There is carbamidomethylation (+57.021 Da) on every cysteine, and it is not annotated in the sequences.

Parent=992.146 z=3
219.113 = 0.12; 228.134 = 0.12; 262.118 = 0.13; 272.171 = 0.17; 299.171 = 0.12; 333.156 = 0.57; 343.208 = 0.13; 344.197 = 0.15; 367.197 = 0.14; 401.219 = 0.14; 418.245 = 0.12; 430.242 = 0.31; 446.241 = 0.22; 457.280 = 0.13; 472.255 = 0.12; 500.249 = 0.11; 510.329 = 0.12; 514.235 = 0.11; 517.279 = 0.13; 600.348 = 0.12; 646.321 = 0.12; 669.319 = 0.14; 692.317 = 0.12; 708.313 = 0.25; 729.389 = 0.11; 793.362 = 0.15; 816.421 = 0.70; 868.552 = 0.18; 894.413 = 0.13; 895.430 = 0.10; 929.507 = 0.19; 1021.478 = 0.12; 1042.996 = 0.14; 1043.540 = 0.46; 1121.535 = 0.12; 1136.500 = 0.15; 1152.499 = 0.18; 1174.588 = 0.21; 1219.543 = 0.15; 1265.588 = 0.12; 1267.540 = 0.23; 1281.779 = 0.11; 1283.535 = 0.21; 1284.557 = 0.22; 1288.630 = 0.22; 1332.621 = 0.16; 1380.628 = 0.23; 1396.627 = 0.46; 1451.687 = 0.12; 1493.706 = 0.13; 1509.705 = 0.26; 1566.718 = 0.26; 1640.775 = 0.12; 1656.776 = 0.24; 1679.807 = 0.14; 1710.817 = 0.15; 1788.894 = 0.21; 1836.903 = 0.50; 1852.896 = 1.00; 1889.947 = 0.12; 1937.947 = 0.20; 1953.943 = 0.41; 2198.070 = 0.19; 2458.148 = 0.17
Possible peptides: {"AFNLAEMLMTPVFLLMDETVGHM(ox)YGK": 0.80, "AFNLAEMLMTPVFLLM(ox)DETVGHMYGK": 0.10}
The doubt is over which residue is modified.
Precursor neutral mass: 2973.416 Da
Ion assignments for the leading candidate: 367.197 is y3 | 514.235 is y4 | 708.313 is y6 | 1152.499 is y10 | 1283.535 is y11 | 1396.627 is y12 | 1509.705 is y13 | 1656.776 is y14 | 1852.896 is y16 | 1953.943 is y17 | 1042.996 is y18(2+) | 2198.070 is y19 | 2458.148 is y21 | 219.113 is b2 | 333.156 is b3 | 446.241 is b4 | 517.279 is b5 | 646.321 is b6 | 1021.478 is b9 | 1937.947 is b17 | 1219.543 is y11-CH4SO | 1332.621 is y12-CH4SO | 1788.894 is y16-CH4SO | 1889.947 is y17-CH4SO | 500.249 is b5-NH3 | 418.245 is a4 | 228.134 is internal NL | 262.118 is internal FN | 299.171 is internal NLA | 344.197 is internal PVF | 457.280 is internal PVFL

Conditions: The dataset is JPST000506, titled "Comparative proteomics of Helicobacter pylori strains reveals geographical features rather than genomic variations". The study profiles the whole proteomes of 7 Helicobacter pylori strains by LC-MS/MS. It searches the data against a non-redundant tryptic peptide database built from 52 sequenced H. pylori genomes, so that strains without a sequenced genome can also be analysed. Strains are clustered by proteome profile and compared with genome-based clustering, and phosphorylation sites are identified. Protease: trypsin.